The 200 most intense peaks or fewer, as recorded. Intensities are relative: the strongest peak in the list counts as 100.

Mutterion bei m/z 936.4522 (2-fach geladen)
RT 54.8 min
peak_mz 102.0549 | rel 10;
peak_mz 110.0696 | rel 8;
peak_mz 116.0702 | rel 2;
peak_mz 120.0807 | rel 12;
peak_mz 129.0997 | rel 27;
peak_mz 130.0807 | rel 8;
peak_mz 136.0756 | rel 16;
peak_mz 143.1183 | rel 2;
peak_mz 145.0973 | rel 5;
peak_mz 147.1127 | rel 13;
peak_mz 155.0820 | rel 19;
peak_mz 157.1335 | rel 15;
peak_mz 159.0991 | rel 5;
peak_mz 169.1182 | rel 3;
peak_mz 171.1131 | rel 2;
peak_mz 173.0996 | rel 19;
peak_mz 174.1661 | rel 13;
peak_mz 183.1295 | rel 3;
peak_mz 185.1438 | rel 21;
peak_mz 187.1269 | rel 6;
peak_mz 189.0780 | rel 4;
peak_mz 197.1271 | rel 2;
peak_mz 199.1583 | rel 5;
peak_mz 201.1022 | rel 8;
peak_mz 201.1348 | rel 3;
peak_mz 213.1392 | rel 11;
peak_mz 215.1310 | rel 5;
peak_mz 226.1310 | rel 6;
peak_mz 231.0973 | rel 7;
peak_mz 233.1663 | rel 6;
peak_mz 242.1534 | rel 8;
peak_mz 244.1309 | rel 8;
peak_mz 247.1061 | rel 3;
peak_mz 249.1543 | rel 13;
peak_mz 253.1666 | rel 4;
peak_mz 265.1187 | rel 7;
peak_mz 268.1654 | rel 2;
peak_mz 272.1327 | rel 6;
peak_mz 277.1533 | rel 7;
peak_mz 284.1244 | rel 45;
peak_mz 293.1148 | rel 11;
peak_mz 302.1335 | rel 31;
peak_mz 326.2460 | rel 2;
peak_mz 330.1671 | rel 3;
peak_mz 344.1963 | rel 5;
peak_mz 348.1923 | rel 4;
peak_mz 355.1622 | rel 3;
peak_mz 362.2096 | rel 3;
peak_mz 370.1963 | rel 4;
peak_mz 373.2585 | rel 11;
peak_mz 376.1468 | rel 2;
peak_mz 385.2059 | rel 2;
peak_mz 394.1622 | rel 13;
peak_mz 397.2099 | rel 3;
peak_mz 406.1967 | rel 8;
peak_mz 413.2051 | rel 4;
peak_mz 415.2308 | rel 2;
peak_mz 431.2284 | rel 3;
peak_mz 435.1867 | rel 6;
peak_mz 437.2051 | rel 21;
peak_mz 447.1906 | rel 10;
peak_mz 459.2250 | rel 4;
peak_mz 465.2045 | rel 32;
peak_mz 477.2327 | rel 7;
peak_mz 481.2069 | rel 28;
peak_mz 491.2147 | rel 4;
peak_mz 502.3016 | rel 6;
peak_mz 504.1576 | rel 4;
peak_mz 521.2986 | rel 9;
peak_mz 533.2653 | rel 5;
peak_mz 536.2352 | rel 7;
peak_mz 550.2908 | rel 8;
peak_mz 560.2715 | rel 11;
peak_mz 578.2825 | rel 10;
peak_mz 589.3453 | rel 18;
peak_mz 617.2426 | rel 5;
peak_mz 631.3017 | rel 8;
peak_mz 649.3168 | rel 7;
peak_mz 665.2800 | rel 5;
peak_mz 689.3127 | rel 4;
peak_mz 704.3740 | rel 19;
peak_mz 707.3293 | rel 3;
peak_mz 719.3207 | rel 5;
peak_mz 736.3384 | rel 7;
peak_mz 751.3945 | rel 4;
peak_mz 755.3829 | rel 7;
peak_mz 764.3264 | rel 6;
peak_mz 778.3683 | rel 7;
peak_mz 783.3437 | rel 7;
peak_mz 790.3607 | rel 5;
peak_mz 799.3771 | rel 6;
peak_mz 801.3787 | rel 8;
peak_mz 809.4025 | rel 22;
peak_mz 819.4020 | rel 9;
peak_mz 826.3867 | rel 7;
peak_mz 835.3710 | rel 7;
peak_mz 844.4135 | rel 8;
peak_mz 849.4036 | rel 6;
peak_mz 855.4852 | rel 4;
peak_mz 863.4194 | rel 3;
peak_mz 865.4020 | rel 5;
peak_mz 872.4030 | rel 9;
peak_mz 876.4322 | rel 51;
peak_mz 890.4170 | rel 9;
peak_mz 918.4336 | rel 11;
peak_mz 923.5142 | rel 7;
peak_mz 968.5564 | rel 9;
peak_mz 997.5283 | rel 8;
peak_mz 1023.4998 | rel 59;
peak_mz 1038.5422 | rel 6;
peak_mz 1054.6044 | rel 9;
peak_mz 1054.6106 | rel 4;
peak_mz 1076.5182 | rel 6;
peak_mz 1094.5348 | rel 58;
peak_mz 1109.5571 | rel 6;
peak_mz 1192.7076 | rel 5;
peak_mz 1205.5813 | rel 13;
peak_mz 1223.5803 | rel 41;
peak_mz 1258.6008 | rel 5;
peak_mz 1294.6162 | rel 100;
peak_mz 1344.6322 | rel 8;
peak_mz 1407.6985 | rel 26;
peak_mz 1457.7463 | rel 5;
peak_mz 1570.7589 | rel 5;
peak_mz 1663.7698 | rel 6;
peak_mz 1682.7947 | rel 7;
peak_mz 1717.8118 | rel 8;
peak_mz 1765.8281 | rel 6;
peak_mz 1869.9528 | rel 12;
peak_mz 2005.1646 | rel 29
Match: ATEYIAEAFGDDSELLK
Confidence in the match: 99%
Next best: none close
PTMs: none
Elemental formula: C83H126N18O31
Precursor mass error: +3.3 ppm
Matched intensity: 53%
Precursor neutral mass: 1870.890 Da
Peaks accounted for: 1294.62 y_12 | 1023.50 y_9 | 1094.53 y_10 | 876.43 y_8 | 284.12 b_3-H2O | 1223.58 y_11 | 465.20 b_4 | 302.13 b_3 | 1407.70 y_13 | 437.21 a_4 | 704.37 y_6 | 155.08 b_2-H2O | 136.08 immonium Y | 1205.58 y_11-H2O | 147.11 y_1 | 394.16 int TEY | 120.08 immonium F | 293.11 int EY | 560.27 b_5-H2O | 578.28 b_5 | 102.05 immonium E | 447.19 b_4-H2O | 819.40 y_7 | 631.30 b_6-H2O | 406.20 int EYI | 550.29 a_5 | 649.32 b_6 | 277.15 int YI | 778.37 b_7 | 265.12 int EY-CO | 231.10 int TE | 477.23 int EYIA | 1682.79 y_15-NH3 | 849.40 b_8 | 1076.52 y_10-H2O | 145.10 a_2 | 1570.76 y_14 | 348.19 int YIA | 330.17 int SEL | 376.15 int TEY-H2O | 385.21 int IAEA

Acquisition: Digest: trypsin.